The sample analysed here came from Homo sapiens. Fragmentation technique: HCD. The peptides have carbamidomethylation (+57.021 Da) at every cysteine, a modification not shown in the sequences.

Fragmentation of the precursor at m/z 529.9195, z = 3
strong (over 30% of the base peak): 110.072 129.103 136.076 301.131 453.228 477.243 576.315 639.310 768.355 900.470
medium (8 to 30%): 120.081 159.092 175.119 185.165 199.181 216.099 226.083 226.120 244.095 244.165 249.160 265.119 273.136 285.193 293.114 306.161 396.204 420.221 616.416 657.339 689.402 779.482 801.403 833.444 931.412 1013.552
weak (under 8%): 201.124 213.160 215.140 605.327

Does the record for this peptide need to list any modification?
No, none to report.

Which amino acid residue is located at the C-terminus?
Arginine, written R.

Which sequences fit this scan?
{"HYLDKYEWFMR": "99%"}

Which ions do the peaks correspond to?
110.072 = imm. H, 120.081 = imm. F, 136.076 = imm. Y, 159.092 = imm. W, 175.119 = y1, 265.119 = int YE-CO, 273.136 = a2, 293.114 = int YE, 301.131 = b2, 306.161 = y2, 396.204 = b3-H2O, 453.228 = y3, 639.310 = y4, 657.339 = b5, 768.355 = y5, 931.412 = y6